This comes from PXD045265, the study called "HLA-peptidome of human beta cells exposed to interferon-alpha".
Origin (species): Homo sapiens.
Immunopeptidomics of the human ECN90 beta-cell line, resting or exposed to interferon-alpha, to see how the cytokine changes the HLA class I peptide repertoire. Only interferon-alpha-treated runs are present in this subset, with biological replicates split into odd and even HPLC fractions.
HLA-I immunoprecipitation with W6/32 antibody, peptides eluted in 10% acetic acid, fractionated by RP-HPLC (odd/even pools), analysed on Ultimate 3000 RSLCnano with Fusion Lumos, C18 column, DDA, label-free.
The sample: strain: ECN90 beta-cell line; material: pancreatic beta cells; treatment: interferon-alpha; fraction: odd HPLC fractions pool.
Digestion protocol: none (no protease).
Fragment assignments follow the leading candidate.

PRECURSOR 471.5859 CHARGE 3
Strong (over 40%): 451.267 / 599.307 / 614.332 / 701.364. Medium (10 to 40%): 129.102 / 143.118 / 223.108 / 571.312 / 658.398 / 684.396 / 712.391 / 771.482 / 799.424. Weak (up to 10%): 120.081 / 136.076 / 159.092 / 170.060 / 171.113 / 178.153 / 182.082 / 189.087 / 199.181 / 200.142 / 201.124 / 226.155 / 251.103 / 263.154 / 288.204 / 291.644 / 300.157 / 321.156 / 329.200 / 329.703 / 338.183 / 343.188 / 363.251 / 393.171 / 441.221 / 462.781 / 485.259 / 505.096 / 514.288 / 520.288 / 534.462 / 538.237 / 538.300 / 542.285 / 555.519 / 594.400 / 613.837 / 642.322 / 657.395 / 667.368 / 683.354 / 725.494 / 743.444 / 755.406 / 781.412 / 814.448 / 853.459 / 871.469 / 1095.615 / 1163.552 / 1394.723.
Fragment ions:
| m/z | ion |
|---|---|
| 182.082 | y1 |
| 338.183 | y2 |
| 451.267 | y3 |
| 614.332 | y4 |
| 701.364 | y5 |
| 814.448 | y6 |
| 871.469 | y7 |
| 613.837 | y10^2 |
| 343.188 | b2 |
| 542.285 | b4 |
| 599.307 | b5 |
| 300.157 | b5^2 |
| 712.391 | b6 |
| 799.424 | b7 |
| 321.156 | y2-17 |
| 683.354 | y5-18 |
| 853.459 | y7-18 |
| 291.644 | b5-17^2 |
| 781.412 | b7-18 |
| 514.288 | a4 |
| 571.312 | a5 |
| 684.396 | a6 |
| 143.118 | internal GL-28 |
| 171.113 | internal GL |
| 201.124 | internal LS |
| 223.108 | internal SY-28 |
| 251.103 | internal SY |
| 520.288 | internal SYIR |
| 136.076 | imm(Y) |
| 159.092 | imm(W) |
Candidate peptides:
1. WRQAGLSYIRY (confidence 99%)
Mods: none | Mass error: -0.1 ppm | Explained intensity: 70% | Observed mass: 1411.736 Da